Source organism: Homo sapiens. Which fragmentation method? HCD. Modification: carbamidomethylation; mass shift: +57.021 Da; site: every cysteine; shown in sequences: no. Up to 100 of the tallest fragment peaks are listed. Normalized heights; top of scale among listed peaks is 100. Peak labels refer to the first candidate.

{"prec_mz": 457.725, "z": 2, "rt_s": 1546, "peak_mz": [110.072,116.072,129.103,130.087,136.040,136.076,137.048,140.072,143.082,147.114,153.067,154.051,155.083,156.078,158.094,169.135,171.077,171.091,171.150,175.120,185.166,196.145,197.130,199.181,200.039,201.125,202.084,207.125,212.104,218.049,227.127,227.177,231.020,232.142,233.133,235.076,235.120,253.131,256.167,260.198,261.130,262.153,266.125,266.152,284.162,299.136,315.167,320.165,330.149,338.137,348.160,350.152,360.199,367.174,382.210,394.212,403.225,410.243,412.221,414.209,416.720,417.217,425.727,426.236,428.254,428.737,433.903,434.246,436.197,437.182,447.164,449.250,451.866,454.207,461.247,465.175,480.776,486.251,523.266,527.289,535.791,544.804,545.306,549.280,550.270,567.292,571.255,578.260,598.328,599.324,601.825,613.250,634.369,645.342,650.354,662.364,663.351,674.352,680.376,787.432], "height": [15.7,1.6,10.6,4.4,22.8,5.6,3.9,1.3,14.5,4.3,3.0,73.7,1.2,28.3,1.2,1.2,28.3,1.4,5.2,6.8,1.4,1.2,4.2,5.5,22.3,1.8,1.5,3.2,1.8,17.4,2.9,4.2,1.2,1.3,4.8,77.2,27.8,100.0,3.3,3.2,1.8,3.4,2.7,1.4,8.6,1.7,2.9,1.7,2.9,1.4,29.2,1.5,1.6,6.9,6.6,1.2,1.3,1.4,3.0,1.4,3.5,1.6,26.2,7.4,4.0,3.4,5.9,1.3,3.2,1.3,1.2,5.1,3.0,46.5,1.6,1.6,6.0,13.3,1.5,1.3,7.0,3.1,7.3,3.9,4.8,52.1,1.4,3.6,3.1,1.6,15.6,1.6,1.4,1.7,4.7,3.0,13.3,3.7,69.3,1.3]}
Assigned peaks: 156.078 (y1 +H) | 253.131 (y2 +P) | 367.174 (y3 +N) | 454.207 (y4 +S) | 567.292 (y5 +L) | 680.376 (y6 +L) | 414.209 (y7^2 +M[+15.9949]) | 235.076 (b2 +SM[+15.9949]) | 348.160 (b3 +L) | 461.247 (b4 +L) | 235.120 (y2-H2O) | 436.197 (y4-H2O) | 437.182 (y4-NH3) | 549.280 (y5-H2O) | 550.270 (y5-NH3) | 662.364 (y6-H2O) | 663.351 (y6-NH3) | 382.210 (y7-CH4SO^2) | 171.077 (b2-CH4SO) | 284.162 (b3-CH4SO) | 330.149 (b3-H2O) | 320.165 (a3) | 425.727 (precursor-CH4SO^2) | 199.181 (internal LL-CO) | 201.125 (internal LS) | 202.084 (internal SN) | 212.104 (internal NP) | 227.177 (internal LL) | 233.133 (internal M[+15.9949]L-CO) | 261.130 (internal M[+15.9949]L) | 299.136 (internal SNP) | 315.167 (internal LSN) | 412.221 (internal LSNP) | 428.254 (internal LLSN) | 110.072 (immonium H)
Match: SM[+15.9949]LLSNPH, probability 99%
Modifications: oxidation on M2 | Molecular formula: C38H63N11O13S | Theoretical neutral mass: 913.4328 Da | Explained intensity: 63% | Bond coverage: 7 of 7 | Protein's organism: Homo sapiens